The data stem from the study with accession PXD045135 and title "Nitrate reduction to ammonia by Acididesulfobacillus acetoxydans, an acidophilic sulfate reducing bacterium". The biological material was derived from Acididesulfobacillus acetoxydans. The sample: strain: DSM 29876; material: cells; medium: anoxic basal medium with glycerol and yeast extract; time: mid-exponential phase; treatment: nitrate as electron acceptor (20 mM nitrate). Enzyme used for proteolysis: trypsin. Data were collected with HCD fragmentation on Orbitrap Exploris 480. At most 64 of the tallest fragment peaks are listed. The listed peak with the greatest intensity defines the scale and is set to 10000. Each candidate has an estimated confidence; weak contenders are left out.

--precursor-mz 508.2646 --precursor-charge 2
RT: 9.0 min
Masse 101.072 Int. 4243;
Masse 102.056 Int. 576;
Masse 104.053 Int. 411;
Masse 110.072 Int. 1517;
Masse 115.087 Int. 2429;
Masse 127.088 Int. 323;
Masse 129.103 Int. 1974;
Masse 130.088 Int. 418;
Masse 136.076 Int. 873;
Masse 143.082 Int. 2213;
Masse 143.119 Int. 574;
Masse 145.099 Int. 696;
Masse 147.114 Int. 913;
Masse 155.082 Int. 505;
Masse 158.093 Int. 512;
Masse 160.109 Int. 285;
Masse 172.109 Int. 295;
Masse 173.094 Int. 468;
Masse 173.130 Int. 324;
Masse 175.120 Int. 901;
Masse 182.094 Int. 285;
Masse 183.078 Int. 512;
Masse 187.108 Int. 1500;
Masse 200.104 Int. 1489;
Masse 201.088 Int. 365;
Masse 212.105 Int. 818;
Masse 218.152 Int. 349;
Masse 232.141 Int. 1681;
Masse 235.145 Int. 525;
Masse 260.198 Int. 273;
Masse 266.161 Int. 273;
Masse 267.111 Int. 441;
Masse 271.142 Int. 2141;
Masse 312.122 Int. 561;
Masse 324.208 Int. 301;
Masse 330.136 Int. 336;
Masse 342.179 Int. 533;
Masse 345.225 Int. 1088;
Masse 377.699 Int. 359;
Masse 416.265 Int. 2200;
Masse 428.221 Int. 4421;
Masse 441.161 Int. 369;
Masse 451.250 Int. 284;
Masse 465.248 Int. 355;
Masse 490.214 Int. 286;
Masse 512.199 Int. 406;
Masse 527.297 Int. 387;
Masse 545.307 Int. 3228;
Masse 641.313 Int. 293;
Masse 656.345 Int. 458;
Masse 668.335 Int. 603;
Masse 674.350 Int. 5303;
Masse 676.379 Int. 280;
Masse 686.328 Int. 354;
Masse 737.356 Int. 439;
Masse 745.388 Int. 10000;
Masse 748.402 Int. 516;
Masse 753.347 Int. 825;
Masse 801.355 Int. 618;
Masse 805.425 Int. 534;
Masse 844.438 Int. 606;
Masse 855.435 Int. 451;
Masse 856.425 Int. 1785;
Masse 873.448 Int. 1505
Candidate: AAQAEEALGR
Chance of being right: 0.99
Formula: C41H70N14O16
Precursor error: +5.1 ppm
Protein match: GDP-mannose 4,6 dehydratase (DEACI_0555, A0A8S0VW22)
Observed mass: 1014.515 Da
Interpreted peaks:
* 101.072 = immonium Q
* 102.056 = immonium E
* 115.087 = a2
* 143.082 = b2
* 158.093 = y1-17
* 172.109 = int AQ-28
* 173.094 = int AE-28
* 175.120 = y1
* 183.078 = int AE-18
* 200.104 = int AQ
* 201.088 = int AE
* 232.141 = y2
* 271.142 = b3
* 342.179 = b4
* 345.225 = y3
* 416.265 = y4
* 428.221 = y8-18(2+)
* 527.297 = y5-18
* 545.307 = y5
* 656.345 = y6-18
* 674.350 = y6
* 745.388 = y7
* 855.435 = y8-18
* 856.425 = y8-17
* 873.448 = y8